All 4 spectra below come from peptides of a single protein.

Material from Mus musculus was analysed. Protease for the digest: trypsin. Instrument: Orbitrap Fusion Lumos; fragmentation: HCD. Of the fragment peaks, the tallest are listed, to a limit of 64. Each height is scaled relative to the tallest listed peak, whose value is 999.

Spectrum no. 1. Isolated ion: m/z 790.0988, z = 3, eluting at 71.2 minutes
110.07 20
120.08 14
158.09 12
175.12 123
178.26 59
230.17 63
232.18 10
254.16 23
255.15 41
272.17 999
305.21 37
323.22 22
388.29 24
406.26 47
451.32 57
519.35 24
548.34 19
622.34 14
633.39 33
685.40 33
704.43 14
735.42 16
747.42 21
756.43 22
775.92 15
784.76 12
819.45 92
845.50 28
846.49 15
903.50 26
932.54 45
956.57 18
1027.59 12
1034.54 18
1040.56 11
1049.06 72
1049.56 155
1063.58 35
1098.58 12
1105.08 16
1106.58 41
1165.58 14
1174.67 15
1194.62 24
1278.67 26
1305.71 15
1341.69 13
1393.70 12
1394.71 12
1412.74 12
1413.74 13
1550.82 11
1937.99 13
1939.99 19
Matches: {"[+304.2071]-TLNADLMMFAHK[+304.2071]DPR": "99%"}
Peak annotations:
immonium H 110.07
immonium F 120.08
y1-NH3 158.09
y1 175.12
y2-H2O 254.16
y2-NH3 255.15
y2 272.17
intact tag 305.21
b1 406.26
b2 519.35
internal K[+304.2071]D 548.34
b3 633.39
internal HK[+304.2071]D 685.40
b4 704.43
internal AHK[+304.2071]D 756.43
b5 819.45
b6 932.54
y5 956.57
y6 1027.59
b13++ 1049.06
b13++ 13C 1049.56
b7 1063.58
y7 1174.67
b8 1194.62
y8 1305.71
b9 1341.69
b10-H2O 1394.71
b10 1412.74
b10 13C 1413.74

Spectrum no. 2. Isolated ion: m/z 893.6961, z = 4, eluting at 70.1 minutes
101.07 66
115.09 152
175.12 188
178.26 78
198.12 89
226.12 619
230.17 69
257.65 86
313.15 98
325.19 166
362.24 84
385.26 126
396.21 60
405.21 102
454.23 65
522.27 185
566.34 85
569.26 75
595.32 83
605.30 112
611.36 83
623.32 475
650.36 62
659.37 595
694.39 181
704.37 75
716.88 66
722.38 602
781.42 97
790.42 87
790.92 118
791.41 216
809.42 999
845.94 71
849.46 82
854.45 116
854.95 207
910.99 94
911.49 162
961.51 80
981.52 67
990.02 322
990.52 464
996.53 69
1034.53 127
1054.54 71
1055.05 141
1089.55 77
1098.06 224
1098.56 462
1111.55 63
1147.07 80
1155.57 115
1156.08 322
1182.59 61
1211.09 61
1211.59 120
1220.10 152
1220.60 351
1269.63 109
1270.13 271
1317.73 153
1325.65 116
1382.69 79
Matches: {"[+304.2071]-GC[+57.0215]TVSPQVEDSEGTIQFDGEGYALVSRPIR": "99%"}
Peak annotations:
immonium Q 101.07
y1 175.12
internal PQ-CO 198.12
internal PQ 226.12
internal SPQ 313.15
internal PQV 325.19
b1 362.24
y3 385.26
internal GYAL 405.21
internal PQVE 454.23
b2 522.27
y10++ 566.34
internal PQVED 569.26
a3 595.32
b3-H2O 605.30
y5-NH3 611.36
b3 623.32
y12-H2O++ 650.36
y12++ 659.37
a4 694.39
b4-H2O 704.37
y13++ 716.88
b4 722.38
a5 781.42
y14++ 790.42
y14++ 13C 790.92
b5-H2O 791.41
b5 809.42
y15-NH3++ 845.94
y15++ 854.45
y15++ 13C 854.95
y16++ 910.99
y16++ 13C 911.49
y17++ 961.51
y18++ 990.02
y18++ 13C 990.52
b7 1034.53
y19++ 1054.54
y19++ 13C 1055.05
y20-NH3++ 1089.55
y20++ 1098.06
y20++ 13C 1098.56
y21-NH3++ 1147.07
y21++ 1155.57
y22-H2O++ 1211.09
y22-NH3++ 1211.59
y22++ 1220.10
y22++ 13C 1220.60
y23++ 1269.63
y23++ 13C 1270.13
y12 1317.73

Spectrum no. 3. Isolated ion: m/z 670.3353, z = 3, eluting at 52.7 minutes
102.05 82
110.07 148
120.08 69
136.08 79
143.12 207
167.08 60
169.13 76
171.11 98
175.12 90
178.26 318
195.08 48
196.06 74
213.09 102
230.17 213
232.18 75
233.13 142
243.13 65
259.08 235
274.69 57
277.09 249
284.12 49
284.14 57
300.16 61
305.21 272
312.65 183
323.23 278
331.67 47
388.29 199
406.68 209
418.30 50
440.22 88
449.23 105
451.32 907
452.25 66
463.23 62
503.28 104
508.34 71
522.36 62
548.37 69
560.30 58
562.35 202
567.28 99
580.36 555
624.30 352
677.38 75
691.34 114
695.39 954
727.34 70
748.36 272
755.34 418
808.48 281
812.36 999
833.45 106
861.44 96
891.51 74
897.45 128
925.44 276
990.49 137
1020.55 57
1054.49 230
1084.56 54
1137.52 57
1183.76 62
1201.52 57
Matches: {"[+304.2071]-M[+15.9949]DGMGIEM[+15.9949]IDEK[+304.2071]": "99%"}
Peak annotations:
immonium E 102.05
internal GI-CO 143.12
internal GI 171.11
internal IE 243.13
internal EM[+15.9949]-H2O 259.08
internal EM[+15.9949] 277.09
internal GIE 300.16
intact tag 305.21
y1 451.32
b1 452.25
b2-CH4SO 503.28
b3-CH4SO 560.30
y2-H2O 562.35
b2 567.28
y2 580.36
b3 624.30
y3-H2O 677.38
b4-CH4SO 691.34
y3 695.39
a4 727.34
b5-CH4SO 748.36
b4 755.34
y4 808.48
b5 812.36
b6-CH4SO 861.44
y5-CH4SO 891.51
a6 897.45
b6 925.44
b7-CH4SO 990.49
y6-CH4SO 1020.55
b7 1054.49
y6 1084.56
b8-CH4SO 1137.52
b8 1201.52

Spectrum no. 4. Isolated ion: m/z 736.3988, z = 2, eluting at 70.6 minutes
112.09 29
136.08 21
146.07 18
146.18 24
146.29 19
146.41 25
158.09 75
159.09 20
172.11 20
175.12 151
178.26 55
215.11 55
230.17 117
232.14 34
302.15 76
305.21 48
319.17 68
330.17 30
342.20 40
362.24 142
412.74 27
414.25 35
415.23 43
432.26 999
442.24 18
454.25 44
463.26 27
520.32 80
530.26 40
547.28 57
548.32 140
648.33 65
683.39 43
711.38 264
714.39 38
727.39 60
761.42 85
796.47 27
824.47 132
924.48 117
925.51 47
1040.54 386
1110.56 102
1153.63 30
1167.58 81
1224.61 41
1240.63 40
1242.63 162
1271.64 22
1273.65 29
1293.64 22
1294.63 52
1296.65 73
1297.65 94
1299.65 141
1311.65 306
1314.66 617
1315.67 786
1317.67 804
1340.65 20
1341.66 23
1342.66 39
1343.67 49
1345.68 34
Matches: {"[+304.2071]-GWYLTDLSGR": "99%"}
Peak annotations:
immonium R-NH3 112.09
immonium Y 136.08
y1-NH3 158.09
immonium W 159.09
y1 175.12
y2-NH3 215.11
y2 232.14
y3-NH3 302.15
intact tag 305.21
y3 319.17
internal LTD 330.17
b1 362.24
y4-H2O 414.25
y4-NH3 415.23
y4 432.26
a2 520.32
y5-NH3 530.26
y5 547.28
b2 548.32
y6 648.33
a3 683.39
b3 711.38
precursor-H2O++ 727.39
y7 761.42
a4 796.47
b4 824.47
y8 924.48
b5 925.51
b6 1040.54
y9 1110.56
b7 1153.63

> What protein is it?
Laminin subunit alpha-2 (Lama2, Q60675).